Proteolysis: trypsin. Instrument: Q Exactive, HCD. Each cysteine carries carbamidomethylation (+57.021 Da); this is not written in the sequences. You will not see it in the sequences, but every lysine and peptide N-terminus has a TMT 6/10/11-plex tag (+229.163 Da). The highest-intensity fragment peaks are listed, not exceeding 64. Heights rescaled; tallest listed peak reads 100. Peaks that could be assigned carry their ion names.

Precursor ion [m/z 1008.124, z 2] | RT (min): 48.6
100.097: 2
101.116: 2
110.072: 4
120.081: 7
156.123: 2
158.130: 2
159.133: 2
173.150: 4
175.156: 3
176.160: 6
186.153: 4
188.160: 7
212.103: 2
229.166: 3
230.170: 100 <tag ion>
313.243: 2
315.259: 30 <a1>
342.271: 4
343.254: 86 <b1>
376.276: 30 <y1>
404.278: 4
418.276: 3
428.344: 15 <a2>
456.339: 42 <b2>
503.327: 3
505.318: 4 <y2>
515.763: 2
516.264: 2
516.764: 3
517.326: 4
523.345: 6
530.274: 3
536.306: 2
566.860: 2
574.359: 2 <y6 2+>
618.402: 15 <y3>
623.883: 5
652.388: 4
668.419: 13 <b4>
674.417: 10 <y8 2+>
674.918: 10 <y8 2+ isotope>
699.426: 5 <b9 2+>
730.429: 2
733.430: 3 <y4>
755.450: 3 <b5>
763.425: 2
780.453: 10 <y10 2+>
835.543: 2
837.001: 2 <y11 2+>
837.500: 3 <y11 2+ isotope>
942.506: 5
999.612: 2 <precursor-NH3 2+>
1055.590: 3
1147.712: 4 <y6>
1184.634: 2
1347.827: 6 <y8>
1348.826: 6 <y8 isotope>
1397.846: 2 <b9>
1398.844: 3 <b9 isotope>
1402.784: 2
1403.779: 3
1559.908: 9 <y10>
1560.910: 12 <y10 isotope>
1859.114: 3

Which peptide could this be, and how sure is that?
1) LIPDSIGKDIEK, probability 0.99

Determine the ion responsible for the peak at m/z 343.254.
Ion: b1. m/z: 343.254. Corresponds to the first residue (L), charge 1+.

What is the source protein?
Small ribosomal subunit protein eS1 (Rps3a, P97351), residues 188 to 199 (other genes whose proteins hold it: 1).

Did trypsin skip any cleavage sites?
Count: 1. Location: after K8.

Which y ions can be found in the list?
y1, y2, y3, y4, y6, y8, y10 and y11.